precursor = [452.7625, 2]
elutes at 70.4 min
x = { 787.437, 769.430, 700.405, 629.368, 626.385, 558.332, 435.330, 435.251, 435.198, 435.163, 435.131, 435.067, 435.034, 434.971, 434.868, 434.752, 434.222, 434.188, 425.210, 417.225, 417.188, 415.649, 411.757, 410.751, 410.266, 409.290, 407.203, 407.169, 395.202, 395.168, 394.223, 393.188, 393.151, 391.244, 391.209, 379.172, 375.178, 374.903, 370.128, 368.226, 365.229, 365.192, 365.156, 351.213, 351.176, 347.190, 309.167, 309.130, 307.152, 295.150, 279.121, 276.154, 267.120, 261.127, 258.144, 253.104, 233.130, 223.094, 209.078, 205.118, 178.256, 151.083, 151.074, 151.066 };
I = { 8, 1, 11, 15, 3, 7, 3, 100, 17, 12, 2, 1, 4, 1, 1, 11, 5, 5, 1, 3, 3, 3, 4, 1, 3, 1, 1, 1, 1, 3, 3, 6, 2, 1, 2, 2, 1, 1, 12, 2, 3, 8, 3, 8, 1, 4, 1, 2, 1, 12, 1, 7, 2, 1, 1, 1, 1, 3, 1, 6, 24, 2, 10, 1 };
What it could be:
1. M(+15.99)LALLAASV	0.99
Formula: C40H73N9O12S
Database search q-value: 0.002
Organism: Homo sapiens
Precursor neutral mass: 903.510 Da
Fragment ions: 629.368: b6+; 700.405: b7+; 787.437: b8+; 276.154: y3+; 558.332: b5+; 205.118: y2+; 347.190: y4+; 626.385: y7-H2O+; 261.127: b2+; 769.430: b8-H2O+; 233.130: a2+; 258.144: y3-H2O+

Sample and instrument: The sample material stems from Homo sapiens. The sample: material: brain tumor tissue; clinical group: medulloblastoma; extract: HLA class I immunoprecipitation (W6/32). Protease treatment was omitted before the peptides were measured. The instrument was Orbitrap Fusion Lumos, and the fragmentation method was CID.